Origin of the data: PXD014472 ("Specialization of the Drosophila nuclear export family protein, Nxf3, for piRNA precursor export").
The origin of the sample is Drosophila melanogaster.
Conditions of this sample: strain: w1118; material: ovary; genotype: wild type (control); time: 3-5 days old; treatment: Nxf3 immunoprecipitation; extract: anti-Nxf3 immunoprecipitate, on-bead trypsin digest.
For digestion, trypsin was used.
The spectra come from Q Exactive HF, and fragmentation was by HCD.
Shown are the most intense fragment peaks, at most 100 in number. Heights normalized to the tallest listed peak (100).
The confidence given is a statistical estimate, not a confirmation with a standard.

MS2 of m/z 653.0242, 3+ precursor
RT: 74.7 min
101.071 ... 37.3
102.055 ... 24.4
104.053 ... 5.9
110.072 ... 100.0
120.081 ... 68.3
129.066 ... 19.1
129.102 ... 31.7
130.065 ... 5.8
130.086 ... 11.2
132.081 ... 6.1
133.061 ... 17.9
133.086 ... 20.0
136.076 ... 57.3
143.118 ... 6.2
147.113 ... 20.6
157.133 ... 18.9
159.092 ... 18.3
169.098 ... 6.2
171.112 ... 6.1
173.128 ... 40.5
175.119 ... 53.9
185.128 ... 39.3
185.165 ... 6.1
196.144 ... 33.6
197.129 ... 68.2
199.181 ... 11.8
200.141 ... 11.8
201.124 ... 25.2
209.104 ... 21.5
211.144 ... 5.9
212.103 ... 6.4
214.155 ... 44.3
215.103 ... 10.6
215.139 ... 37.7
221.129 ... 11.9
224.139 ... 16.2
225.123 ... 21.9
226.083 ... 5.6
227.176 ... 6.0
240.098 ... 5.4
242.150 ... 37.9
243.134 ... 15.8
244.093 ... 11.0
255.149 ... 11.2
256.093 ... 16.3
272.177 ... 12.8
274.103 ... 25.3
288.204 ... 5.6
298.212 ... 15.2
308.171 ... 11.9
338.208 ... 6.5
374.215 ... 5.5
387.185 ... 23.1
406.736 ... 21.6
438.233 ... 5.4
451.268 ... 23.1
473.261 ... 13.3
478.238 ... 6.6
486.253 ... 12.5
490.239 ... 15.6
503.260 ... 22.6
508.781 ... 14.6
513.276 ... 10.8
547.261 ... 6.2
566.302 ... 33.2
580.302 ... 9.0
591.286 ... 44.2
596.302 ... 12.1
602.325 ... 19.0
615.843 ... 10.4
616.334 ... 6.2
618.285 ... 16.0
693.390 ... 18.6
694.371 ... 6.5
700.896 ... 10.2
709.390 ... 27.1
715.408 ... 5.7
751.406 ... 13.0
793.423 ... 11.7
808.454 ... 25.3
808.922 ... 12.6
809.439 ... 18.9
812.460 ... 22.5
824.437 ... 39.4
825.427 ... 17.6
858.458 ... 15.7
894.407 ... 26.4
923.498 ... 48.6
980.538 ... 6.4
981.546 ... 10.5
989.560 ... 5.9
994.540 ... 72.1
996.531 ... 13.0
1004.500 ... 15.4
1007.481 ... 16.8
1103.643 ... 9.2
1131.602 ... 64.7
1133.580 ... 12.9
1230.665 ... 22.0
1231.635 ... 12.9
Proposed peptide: QLVDSALVHAVMLEYLR (0.99)
PTMs: none
Elemental formula: C88H145N23O25S
Mass error: +0.3 ppm
Bonds covered: 13 of 16
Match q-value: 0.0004
Taxon: Drosophila melanogaster
Residues the ladder does not order: Q1-L2, S5-L7
Ions assigned: imm(H) (110.07); y8 (994.54); y9 (1131.60); imm(Y) (136.08); y1 (175.12); y7 (923.50); a2 (214.16); y6 (824.44); AL internal (185.13); b2 (242.15); LE-CO internal (215.14); a1 (101.07); y9++ (566.30); b7-H2O (709.39); DSA internal (274.10); b8-H2O (808.45); imm(E) (102.06); y3 (451.27); DSAL internal (387.19); y10 (1230.67); b2-NH3 (225.12); HA internal (209.10); b8-NH3 (809.44); AL-CO internal (157.13); y5 (693.39); DSA-H2O internal (256.09); b2-H2O (224.14); LE internal (243.13); y15++ (858.46); b10-H2O++ (508.78); b9-H2O++ (473.26); y13++ (751.41); y14++ (808.92); b6-H2O (596.30); VHA internal (308.17); VD internal (215.10); y10++ (615.84); y4 (580.30); AV-CO internal (143.12); AV internal (171.11); imm(M) (104.05); y2 (288.20); b4-H2O (438.23)